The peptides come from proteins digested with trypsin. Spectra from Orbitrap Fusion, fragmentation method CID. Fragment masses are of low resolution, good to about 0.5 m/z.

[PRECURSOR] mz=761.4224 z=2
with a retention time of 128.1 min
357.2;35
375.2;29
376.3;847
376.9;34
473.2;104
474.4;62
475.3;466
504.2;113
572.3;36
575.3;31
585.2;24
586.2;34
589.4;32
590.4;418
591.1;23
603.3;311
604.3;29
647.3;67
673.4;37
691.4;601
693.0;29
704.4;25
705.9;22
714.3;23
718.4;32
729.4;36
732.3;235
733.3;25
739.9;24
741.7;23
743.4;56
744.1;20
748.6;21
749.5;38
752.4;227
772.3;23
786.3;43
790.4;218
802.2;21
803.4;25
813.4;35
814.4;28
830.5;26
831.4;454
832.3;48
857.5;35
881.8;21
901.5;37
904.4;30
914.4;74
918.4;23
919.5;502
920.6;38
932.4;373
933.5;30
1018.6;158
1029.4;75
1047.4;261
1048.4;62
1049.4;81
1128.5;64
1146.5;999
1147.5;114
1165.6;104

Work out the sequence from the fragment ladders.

Neutral mass 1520.830 Da (precursor m/z 761.4224, 2+).

From a start of water plus a proton (19.018), the y ions read from the C-terminal end:
y1 376.3: +357.3 = K(+229.16)
y2 475.3: +99.0 = V
y3 590.4: +115.1 = D
y4 691.4: +101.0 = T
y5 790.4: +99.0 = V
y6 919.5: +129.1 = E
y7 1018.6: +99.1 = V
y8 1165.6: +147.0 = F
Step from the last y ion to MH+: 356.2 = an unresolved gap

Reading from the N-terminal end, the b series starts at a proton (1.007):
b ion 357.2: +356.2 = an unresolved gap
b ion 504.2: +147.0 = F
b ion 603.3: +99.1 = V
b ion 732.3: +129.0 = E
b ion 831.4: +99.1 = V
b ion 932.4: +101.0 = T
b ion 1047.4: +115.0 = D
b ion 1146.5: +99.1 = V
Step from the final b ion to the whole peptide (MH+ - H2O): 357.3 = K(+229.16)

Sequence with mass gaps: [gap 356.2]FVEVTDVK[TMT6plex].

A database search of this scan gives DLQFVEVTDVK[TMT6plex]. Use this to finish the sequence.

DLQ accounts for the 356.2 gap (calc. 356.170).
Peptide mass: 1520.829 Da (calculated).

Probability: 99%
Ions assigned:
b(3)	357.2
y(1)	376.3
y(2)	475.3
b(4)	504.2
y(3)-H2O	572.3
b(5)-H2O	585.2
b(5)-NH3	586.2
y(3)	590.4
b(5)	603.3
b(5) M+1	604.3
y(9)++	647.3
y(4)-H2O	673.4
y(4)	691.4
b(6)-H2O	714.3
b(6)	732.3
b(6) M+1	733.3
precursor-H2O++	752.4
y(5)-H2O	772.3
y(5)	790.4
a(7)	803.4
b(7)-H2O	813.4
b(7)	831.4
b(7) M+1	832.3
y(6)-H2O	901.5
b(8)-H2O	914.4
y(6)	919.5
y(6) M+1	920.6
b(8)	932.4
b(8) M+1	933.5
y(7)	1018.6
b(9)-H2O	1029.4
b(9)	1047.4
b(9) M+1	1048.4
b(10)-H2O	1128.5
b(10)	1146.5
b(10) M+1	1147.5
y(8)	1165.6